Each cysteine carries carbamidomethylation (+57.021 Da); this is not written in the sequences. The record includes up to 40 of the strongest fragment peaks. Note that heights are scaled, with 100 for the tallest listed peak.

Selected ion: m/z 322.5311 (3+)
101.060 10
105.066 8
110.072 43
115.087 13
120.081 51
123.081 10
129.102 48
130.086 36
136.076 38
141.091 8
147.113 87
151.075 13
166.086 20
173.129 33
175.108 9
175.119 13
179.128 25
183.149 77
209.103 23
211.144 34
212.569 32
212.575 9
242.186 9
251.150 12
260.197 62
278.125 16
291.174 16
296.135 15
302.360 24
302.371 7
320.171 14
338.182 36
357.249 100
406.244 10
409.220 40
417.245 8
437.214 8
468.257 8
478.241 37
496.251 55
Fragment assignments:
m/z 147.113: y1 +K
m/z 260.197: y2 +L
m/z 357.249: y3 +P
m/z 179.128: y3^2
m/z 338.182: b3 +SIH
m/z 409.220: b4 +A
m/z 496.251: b5 +S
m/z 129.102: y1-18
m/z 130.086: y1-17
m/z 242.186: y2-18
m/z 320.171: b3-18
m/z 478.241: b5-18
m/z 173.129: a2
m/z 468.257: a5
m/z 183.149: internal-IP-28
m/z 209.103: internal-HA
m/z 211.144: internal-IP
m/z 251.150: internal-IH
m/z 278.125: internal-HAS-18
m/z 296.135: internal-HAS
m/z 110.072: immonium H
Plausible peptides: {"SIHASIPLK": "very strong, 99%"}
Mods: none | Explained intensity: 72% | Bonds covered: 6 of 8 | Specificity: one end was not made by the enzyme

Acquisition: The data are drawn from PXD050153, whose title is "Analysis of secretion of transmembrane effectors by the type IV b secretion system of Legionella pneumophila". The sample derives from Legionella pneumophila. Cleaved with trypsin. Spectra were recorded on Q Exactive using HCD fragmentation.